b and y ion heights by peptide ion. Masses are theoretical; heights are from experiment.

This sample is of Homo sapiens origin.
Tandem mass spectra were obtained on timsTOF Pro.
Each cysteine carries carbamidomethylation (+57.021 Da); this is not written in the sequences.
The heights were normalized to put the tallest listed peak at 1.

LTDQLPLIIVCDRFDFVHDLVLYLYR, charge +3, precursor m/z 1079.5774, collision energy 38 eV
338.18   1.00 = y2
458.22   0.28 = b4
571.31   0.56 = b5
668.36   0.28 = b6
719.40   0.54 = y11++
781.45   0.40 = b7
826.48   0.23 = y6
939.57   0.20 = y7
1390.25   0.81 = y22++

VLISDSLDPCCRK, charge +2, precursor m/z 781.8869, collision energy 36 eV
326.24   0.64 = b3
615.33   0.43 = b6
623.28   1.00 = y4
720.33   0.88 = y5
835.35   0.50 = y6
843.45   0.71 = b8
1035.47   0.54 = y8
1237.53   0.51 = y10

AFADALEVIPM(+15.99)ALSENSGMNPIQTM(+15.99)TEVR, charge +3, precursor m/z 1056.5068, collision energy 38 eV
274.19   0.75 = y2
326.16   0.36 = y5++
405.18   0.34 = b4
476.21   0.54 = b5
504.28   0.30 = y4
545.78   0.57 = y9++
589.30   0.87 = b6
602.80   0.34 = y10++
651.31   0.52 = y5
696.83   0.56 = y12++
718.34   0.73 = b7
752.36   0.97 = y6
797.37   0.06 = y14++
817.41   0.73 = b8
880.42   0.16 = y7
905.41   0.33 = y16++
930.49   1.00 = b9
961.95   0.25 = y17++
1090.56   0.24 = y9
1119.51   0.80 = y20++
1176.06   0.06 = y21++
1204.60   0.43 = y10
1245.62   0.32 = b12
1290.11   0.29 = y23++
1358.70   0.58 = b13
1392.66   0.15 = y12
1439.69   0.30 = y26++

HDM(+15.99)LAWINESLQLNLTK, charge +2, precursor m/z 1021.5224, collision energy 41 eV
361.24   1.00 = y3
513.21   0.43 = b4
584.25   0.38 = b5
916.55   0.35 = y8
1159.63   0.23 = y10

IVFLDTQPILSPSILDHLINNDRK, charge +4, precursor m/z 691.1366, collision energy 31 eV
360.23   0.47 = b3
588.34   0.61 = b5
719.39   0.48 = y12++
759.41   0.51 = y6
767.92   1.00 = y13++
811.44   0.44 = y14++
817.45   0.36 = b7
867.98   0.35 = y15++
924.52   0.54 = y16++
973.05   0.54 = y17++
1124.58   0.24 = y9

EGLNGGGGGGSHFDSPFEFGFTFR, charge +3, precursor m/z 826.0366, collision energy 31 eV
414.20   0.90 = b4
452.22   0.78 = y7++
471.22   0.31 = b5
570.30   0.47 = y4
574.28   0.87 = y9++
627.32   0.60 = y5
665.28   0.78 = b15++
748.85   0.59 = y12++
774.39   0.87 = y6
787.34   0.88 = b17++
817.38   0.57 = y13++
917.91   0.62 = y16++
946.42   0.17 = y17++
974.93   1.00 = y18++
980.42   0.64 = b12
1003.45   0.64 = y19++
1031.96   0.67 = y20++
1050.50   0.36 = y8
1088.98   0.33 = y21++
1147.56   0.52 = y9
1174.03   0.87 = y23++
1242.51   0.33 = b14